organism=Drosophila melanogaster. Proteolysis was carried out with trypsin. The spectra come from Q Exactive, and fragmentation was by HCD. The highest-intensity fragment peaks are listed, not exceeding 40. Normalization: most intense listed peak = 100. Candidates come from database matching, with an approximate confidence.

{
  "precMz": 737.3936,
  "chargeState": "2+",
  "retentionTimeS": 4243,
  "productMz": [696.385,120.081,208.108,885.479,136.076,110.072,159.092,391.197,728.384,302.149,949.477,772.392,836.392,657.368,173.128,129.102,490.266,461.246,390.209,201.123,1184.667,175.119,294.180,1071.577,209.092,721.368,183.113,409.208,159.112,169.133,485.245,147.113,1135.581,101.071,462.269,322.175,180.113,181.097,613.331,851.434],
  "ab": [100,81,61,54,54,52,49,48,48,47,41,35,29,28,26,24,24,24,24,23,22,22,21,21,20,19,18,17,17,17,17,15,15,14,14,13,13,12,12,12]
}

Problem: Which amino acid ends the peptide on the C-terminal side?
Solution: Arginine (R).

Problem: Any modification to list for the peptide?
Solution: Yes, record oxidation on M8.

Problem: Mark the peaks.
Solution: a1 = 101.07, y1 = 175.12, b2-H2O = 208.11, b2-NH3 = 209.09, b3-NH3 = 322.18, y4 = 390.21, b4-NH3 = 409.21, y5 = 461.25, y7-CH4SO = 657.37, y7 = 721.37, parent-H2O 2+ = 728.38, y8-CH4SO = 772.39, y8 = 836.39, y9-CH4SO = 885.48, y9 = 949.48, y11-CH4SO = 1071.58, y11 = 1135.58, y12-CH4SO = 1184.67

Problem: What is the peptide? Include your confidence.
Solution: QPISVLDM(+15.99)LAGASR
Reliability: very strong, 99%
Alternative assignments: none

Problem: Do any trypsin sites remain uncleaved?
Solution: None present.